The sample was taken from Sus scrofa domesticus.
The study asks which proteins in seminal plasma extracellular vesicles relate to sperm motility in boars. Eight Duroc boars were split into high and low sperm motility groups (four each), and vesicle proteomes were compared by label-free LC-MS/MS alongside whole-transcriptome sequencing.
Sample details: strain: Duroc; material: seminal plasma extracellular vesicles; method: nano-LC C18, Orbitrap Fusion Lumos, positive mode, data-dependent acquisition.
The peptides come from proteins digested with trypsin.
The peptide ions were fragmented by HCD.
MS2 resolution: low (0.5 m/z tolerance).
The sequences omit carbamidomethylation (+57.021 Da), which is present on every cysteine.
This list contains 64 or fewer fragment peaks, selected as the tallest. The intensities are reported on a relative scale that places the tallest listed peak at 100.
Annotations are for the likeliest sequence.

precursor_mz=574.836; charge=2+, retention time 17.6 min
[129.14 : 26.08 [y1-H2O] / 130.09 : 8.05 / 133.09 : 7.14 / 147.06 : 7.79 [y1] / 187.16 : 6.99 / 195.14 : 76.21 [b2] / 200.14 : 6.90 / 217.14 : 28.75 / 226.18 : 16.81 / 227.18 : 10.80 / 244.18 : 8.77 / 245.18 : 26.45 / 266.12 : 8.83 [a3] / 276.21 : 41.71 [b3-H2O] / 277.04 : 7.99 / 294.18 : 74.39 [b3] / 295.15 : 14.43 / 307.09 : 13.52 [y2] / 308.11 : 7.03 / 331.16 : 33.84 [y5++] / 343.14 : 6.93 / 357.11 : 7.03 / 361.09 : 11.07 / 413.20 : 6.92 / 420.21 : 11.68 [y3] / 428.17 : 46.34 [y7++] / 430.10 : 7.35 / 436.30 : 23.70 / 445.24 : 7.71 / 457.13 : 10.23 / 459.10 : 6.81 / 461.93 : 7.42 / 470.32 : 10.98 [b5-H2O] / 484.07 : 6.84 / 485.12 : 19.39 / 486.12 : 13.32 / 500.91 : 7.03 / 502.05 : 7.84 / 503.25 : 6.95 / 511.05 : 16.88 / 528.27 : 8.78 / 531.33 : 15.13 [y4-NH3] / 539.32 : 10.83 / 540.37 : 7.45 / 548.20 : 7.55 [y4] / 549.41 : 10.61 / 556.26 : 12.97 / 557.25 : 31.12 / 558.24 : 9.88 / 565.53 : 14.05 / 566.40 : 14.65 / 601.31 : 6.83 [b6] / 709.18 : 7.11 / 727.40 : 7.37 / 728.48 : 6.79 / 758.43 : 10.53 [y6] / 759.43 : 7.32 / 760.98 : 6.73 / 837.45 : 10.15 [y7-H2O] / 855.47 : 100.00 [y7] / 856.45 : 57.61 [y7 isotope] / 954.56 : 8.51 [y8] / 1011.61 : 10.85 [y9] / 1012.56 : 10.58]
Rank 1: HGVPPLKLCK - 0.99
Matched intensity: 54%
Cleavages seen: 9 of 9
Order not fixed by the main ion series: none